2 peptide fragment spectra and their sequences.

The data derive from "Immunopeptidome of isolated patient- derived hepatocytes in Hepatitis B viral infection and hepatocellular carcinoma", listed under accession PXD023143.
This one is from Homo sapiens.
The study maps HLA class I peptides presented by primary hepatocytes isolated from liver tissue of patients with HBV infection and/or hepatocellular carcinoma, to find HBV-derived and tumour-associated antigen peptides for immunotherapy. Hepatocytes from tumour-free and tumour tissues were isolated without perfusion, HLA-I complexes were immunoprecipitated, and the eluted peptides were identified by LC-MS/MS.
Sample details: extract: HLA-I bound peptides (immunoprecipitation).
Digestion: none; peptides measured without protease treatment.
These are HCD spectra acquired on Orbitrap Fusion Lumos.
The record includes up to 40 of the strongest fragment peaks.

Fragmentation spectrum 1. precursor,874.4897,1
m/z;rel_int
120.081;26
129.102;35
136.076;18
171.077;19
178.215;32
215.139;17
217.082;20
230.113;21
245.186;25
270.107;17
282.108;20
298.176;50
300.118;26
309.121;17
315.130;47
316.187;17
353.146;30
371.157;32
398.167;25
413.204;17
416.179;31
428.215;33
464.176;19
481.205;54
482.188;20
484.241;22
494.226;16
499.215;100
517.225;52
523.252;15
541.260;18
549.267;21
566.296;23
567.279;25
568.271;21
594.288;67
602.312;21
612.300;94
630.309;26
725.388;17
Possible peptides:
* GAADTTIIL (prob. 0.99)
PTMs: none; Source protein: Peroxisomal multifunctional enzyme type 2 (HSD17B4, P51659); Taxon: Homo sapiens
Peak assignments: 499.215 b6-H2O, 612.300 b7-H2O, 517.225 b6, 298.176 internal-TTI-H2O, 315.130 b4, 416.179 b5, 630.309 b7, 245.186 y2, 398.167 b5-H2O, 602.312 a7, 316.187 internal-TTI, 725.388 b8-H2O

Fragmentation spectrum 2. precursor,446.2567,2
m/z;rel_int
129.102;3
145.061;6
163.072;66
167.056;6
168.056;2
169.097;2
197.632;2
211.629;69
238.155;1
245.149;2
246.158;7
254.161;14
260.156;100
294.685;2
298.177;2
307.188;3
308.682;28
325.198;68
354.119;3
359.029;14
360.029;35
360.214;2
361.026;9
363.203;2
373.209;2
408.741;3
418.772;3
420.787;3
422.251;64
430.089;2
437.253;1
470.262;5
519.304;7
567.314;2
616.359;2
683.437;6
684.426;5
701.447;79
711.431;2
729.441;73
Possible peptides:
* RPAPPPISG (prob. 0.99)
PTMs: none; Source protein: Fibrinogen beta chain (FGB, P02675); Taxon: Homo sapiens
Peak assignments: 260.156 b5++, 701.447 a7, 729.441 b7, 211.629 b4++, 325.198 b3, 163.072 y2, 422.251 b4, 308.682 b6++, 254.161 b2, 519.304 b5, 145.061 y2-H2O, 470.262 y5, 307.188 b3-H2O, 408.741 b8++, 711.431 b7-H2O, 373.209 y4, 567.314 y6, 298.177 internal-PIS, 616.359 b6, 169.097 internal-PA, 363.203 internal-PAPP, 437.253 prec-H2O++